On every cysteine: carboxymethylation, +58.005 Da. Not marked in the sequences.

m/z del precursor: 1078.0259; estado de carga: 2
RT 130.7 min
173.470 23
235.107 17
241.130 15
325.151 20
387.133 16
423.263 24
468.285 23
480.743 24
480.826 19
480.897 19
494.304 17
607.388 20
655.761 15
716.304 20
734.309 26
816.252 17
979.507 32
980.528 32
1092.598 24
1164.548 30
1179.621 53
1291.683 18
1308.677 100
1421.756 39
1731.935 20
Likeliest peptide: TDLEM[+15.9949]QIESLNEELAYLK
Estimated confidence: 90%
Matched intensity: 56%; Cleavages seen: 8 of 17; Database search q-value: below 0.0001; Precursor neutral mass: 2154.037 Da
What each peak is:
m/z 235.107: internal AY
m/z 423.263: y3
m/z 494.304: y4
m/z 607.388: y5
m/z 716.304: b6-H2O
m/z 734.309: b6
m/z 979.507: y8
m/z 1092.598: y9
m/z 1179.621: y10
m/z 1308.677: y11
m/z 1421.756: y12

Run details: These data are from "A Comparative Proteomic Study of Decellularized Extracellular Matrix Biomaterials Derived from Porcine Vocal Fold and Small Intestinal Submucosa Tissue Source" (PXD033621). Species: Sus scrofa. The digesting enzyme was trypsin. Tandem mass spectra were obtained on Orbitrap Fusion.